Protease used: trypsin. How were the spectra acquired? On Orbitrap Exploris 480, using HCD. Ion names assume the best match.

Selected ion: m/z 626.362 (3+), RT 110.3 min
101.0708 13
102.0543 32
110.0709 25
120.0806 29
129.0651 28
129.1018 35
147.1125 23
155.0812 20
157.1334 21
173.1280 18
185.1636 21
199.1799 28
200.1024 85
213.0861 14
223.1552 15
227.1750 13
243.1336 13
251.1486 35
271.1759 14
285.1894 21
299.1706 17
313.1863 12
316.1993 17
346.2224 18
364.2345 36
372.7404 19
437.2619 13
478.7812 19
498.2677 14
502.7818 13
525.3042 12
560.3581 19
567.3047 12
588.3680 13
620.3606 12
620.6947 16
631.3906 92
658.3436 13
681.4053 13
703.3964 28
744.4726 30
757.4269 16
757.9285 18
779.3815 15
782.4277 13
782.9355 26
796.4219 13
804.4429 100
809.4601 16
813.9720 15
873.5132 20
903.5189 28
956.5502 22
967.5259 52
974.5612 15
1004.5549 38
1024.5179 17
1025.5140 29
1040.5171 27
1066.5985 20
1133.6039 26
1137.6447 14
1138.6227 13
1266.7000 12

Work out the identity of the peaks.
y_1 +K: 147.1125
y_5: 588.3680
y_6 +D: 703.3964
y_7 +T: 804.4429
y_8 +V: 903.5189
y_9 +T: 1004.5549
y_9^2: 502.7818
y_10 +E: 1133.6039
y_10^2: 567.3047
y_14^2: 757.4269
y_15^2 +I: 813.9720
b_2 +HL: 251.1486
b_3 +I: 364.2345
b_5 +PV: 560.3581
b_6 +A: 631.3906
b_6^2: 316.1993
b_7 +L: 744.4726
b_7^2: 372.7404
b_8 +E: 873.5132
b_8^2: 437.2619
b_9 +T: 974.5612
y_1-18: 129.1018
b_3-18: 346.2224
b_9-18: 956.5502
b_9-18^2: 478.7812
a_2: 223.1552
prec-18^3: 620.3606
prec-17^3: 620.6947
LI-28 internal: 199.1799
LI internal: 227.1750
LE internal: 243.1336
Imm-E: 102.0543
Imm-H: 110.0709
y_14^2 isotope: 757.9285

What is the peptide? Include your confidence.
HLIPVALETVTDAEKLK (0.99)
Likely interfering peptide: GAAIGAAVGAAVGTGAGVAIGHK/3 at m/z 626.02, with b_2 129.0651, b_3 200.1024, b_4 313.1863, y_7 681.4053, y_9 809.4601, y_11 967.5259, y_12 1066.5985